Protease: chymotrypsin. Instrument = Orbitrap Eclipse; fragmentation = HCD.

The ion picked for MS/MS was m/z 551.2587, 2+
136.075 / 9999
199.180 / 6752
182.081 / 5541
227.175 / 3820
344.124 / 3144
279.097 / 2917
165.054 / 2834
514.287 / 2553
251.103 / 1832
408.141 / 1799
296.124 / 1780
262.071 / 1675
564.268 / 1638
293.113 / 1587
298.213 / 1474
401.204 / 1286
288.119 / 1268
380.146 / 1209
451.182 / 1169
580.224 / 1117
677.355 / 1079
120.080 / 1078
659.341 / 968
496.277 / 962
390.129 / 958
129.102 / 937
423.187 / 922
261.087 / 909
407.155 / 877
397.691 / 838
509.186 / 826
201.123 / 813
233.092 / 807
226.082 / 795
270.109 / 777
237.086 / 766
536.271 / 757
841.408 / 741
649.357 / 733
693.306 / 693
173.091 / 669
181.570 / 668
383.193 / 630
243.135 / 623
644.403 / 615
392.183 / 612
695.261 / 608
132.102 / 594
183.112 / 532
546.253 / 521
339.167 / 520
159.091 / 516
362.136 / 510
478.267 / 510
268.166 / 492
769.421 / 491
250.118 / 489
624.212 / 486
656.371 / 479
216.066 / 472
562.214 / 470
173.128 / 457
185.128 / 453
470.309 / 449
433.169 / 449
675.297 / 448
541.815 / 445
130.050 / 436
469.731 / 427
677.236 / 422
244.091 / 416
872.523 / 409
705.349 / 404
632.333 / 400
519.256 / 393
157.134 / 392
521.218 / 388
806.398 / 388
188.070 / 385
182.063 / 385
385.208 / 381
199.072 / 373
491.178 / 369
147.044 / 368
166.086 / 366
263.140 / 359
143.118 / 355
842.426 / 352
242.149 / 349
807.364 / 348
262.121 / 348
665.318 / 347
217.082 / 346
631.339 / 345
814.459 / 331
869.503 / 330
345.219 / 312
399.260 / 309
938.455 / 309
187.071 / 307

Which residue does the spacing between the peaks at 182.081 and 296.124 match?
The gap amounts to 114.043; the matching residue is asparagine (N) at residue mass 114.043.

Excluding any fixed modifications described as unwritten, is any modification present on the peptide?
No, nothing to report.

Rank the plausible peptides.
{"ILATDYENY": "99%"}

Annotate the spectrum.
136.075 [imm. Y]; 157.134 [int LA-CO]; 173.091 [int AT]; 182.081 [y1]; 185.128 [int LA]; 199.072 [int TD-H2O]; 199.180 [a2]; 217.082 [int TD]; 226.082 [int EN-H2O]; 227.175 [b2]; 244.091 [int EN]; 270.109 [int ATD-H2O]; 279.097 [y2-NH3]; 288.119 [int ATD]; 293.113 [int YE]; 296.124 [y2]; 298.213 [b3]; 362.136 [int TDY-H2O]; 380.146 [int TDY]; 399.260 [b4]; 401.204 [int LATD]; 407.155 [y3-H2O]; 408.141 [y3-NH3]; 451.182 [int ATDY]; 496.277 [b5-H2O]; 509.186 [int TDYE]; 514.287 [b5]; 649.357 [a6]; 659.341 [b6-H2O]; 677.355 [b6]; 806.398 [b7]